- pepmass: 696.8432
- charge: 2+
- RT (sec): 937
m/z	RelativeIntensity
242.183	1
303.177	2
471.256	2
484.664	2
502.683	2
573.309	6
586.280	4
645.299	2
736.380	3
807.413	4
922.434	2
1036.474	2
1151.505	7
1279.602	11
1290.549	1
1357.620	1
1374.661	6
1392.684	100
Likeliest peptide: IKDNDAYGNVQR, very high
Mods: none
Molecular formula: C58H93N19O21
Precursor mass error: -5.4 ppm
Backbone bonds with an ion: 8 of 11
Precursor neutral mass: 1391.672 Da
Peaks accounted for: y2 303.177, y5 573.309, y6 736.380, y7 807.413, y8 922.434, y9 1036.474, y10 1151.505, y11 1279.602, b2 242.183, b4 471.256, b5 586.280, precursor 1392.684

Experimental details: Derived from Caulobacter vibrioides NA1000. Proteins were subjected to digestion with trypsin. Run on timsTOF Pro.